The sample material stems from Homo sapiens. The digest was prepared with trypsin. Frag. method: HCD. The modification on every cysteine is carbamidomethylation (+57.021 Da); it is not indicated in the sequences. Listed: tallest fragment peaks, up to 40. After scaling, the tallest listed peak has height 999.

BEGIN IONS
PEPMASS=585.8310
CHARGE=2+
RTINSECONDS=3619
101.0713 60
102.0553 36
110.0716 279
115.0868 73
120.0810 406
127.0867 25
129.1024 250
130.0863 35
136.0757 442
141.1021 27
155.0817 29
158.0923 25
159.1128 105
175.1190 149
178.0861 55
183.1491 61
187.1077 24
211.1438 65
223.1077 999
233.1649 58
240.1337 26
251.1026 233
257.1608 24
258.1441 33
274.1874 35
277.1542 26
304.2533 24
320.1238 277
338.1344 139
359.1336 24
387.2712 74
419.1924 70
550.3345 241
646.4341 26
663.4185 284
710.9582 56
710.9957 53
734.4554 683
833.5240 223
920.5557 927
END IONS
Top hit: SYSVALYLVR
Match confidence: firm, 99%
Elemental formula: C55H87N13O15 | Monoisotopic mass: 1169.6445 Da | Precursor mass error: +2.6 ppm | Protein: E3 SUMO-protein ligase PIAS4 (PIAS4, Q8N2W9) | Position in protein: 268-277 | Neutral mass: 1169.647 Da | Order taken from the database: S1-Y2
Annotated peaks: 136.08 -> imm. Y; 158.09 -> y1-NH3; 159.11 -> SV-CO internal; 175.12 -> y1; 187.11 -> SV internal; 223.11 -> a2; 240.13 -> SVA-H2O internal; 251.10 -> b2; 257.16 -> y2-NH3; 258.14 -> SVA internal; 274.19 -> y2; 277.15 -> LY internal; 320.12 -> b3-H2O; 338.13 -> b3; 387.27 -> y3; 419.19 -> b4-H2O; 550.33 -> y4; 663.42 -> y5; 734.46 -> y6; 833.52 -> y7; 920.56 -> y8